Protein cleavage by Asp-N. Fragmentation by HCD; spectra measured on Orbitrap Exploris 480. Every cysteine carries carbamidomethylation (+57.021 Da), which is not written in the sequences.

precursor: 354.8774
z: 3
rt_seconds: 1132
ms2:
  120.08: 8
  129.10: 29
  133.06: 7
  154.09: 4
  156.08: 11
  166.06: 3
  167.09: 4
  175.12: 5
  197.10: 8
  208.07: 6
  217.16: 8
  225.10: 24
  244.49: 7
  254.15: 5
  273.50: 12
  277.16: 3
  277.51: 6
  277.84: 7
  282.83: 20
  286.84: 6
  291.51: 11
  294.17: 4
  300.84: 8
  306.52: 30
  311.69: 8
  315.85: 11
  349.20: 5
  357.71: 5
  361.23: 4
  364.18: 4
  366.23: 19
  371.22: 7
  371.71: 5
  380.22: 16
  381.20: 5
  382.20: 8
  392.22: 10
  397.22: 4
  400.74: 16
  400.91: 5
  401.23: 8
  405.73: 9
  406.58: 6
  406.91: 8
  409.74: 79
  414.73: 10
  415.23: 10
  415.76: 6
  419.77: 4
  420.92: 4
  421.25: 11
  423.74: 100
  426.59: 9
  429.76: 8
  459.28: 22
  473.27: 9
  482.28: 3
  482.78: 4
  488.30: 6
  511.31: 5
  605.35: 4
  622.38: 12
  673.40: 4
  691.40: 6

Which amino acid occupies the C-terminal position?
V = valine.

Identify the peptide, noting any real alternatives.
1) SHRLKSHVV (confidence 99%)

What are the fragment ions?
  217.16 y2 +VV
  419.77 y7 2+
  488.30 y8 2+ +H
  225.10 b2 +SH
  381.20 b3 +R
  622.38 b5 +LK
  311.69 b5 2+
  423.74 b7 2+ +SH
  473.27 b8 2+ +V
  364.18 b3-NH3
  605.35 b5-NH3
  691.40 b6-H2O
  414.73 b7-H2O 2+
  415.23 b7-NH3 2+
  197.10 a2
  349.20 p-NH3 3+

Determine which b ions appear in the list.
b2, b3, b5, b7 and b8.

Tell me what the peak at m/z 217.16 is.
For m/z 217.16, the assignment is y2: the last 2 residues (VV), charge 1+.